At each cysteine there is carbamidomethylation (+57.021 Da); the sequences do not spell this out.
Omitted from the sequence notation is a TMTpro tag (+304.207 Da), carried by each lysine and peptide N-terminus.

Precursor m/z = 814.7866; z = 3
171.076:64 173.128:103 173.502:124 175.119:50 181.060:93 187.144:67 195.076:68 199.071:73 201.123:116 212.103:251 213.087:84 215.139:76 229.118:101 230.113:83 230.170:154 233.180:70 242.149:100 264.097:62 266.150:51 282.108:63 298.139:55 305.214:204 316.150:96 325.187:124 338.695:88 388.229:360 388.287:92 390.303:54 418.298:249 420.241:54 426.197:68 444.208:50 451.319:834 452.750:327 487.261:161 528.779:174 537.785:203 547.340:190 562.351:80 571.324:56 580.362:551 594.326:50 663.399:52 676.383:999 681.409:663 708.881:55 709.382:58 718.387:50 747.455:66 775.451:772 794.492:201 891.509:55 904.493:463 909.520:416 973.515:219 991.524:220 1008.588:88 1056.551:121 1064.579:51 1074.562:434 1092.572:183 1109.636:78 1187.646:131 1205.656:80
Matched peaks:
173.128  int(TV-CO)
187.144  int(TL-CO)
201.123  int(TV)
212.103  int(QT-H2O)
215.139  int(TL)
229.118  int(EV)
230.113  int(QT)
242.149  int(LQ)
298.139  int(VES-H2O)
305.214  cleaved tag
316.150  int(VES)
390.303  a1
418.298  b1
444.208  int(QTVD)
451.319  y1
547.340  b2
562.351  y2-H2O
580.362  y2
663.399  y3-H2O
676.383  b3
681.409  y3
747.455  a4
775.451  b4
794.492  y4
891.509  y5-H2O
904.493  b5
909.520  y5
973.515  b6-H2O
991.524  b6
1008.588  y6
1064.579  a7
1074.562  b7-H2O
1092.572  b7
1109.636  y7
1187.646  b8-H2O
1205.656  b8
Suggested sequence: LEEVESTLQTVDLTEK (confidence 99%)
PTMs: only the fixed ones; Calculated monoisotopic mass: 2441.3398 Da; Mass error: -0.7 ppm; Matched intensity: 74%; Backbone bonds with an ion: 15 of 15; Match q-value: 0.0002; Protein match: Breast carcinoma-amplified sequence 1 homolog (Bcas1, Q3ZB98); Organism: Rattus norvegicus; Neutral mass: 2441.338 Da; Stretches of unproven order: none

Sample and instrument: The sample analysed here came from Rattus norvegicus. Sample details: material: whole brain. Digested with trypsin. Data were collected with HCD fragmentation on Orbitrap Fusion.